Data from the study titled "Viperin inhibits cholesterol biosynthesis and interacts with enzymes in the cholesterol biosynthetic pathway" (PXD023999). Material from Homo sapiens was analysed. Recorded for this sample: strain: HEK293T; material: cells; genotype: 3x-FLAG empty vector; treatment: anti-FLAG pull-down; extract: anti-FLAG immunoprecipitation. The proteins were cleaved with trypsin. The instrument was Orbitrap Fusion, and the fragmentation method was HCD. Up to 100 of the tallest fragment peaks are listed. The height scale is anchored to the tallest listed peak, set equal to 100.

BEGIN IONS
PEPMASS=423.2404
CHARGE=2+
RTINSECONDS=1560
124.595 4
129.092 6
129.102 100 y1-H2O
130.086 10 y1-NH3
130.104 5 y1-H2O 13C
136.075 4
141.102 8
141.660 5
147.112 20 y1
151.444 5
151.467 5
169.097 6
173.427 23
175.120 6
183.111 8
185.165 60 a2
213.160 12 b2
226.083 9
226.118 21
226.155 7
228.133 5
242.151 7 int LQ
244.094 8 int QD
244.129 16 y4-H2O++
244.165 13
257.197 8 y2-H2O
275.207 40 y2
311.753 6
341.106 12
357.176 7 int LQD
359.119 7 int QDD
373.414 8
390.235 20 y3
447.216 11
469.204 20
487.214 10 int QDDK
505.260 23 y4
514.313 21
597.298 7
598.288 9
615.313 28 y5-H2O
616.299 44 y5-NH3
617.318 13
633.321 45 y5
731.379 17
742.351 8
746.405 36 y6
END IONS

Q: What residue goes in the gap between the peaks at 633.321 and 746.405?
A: With a residue mass of 113.084, leucine or isoleucine (L/I) matches the gap of 113.084.

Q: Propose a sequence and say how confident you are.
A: {"VLQDDKK": "99%"}

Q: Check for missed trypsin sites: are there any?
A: 1, namely after K6.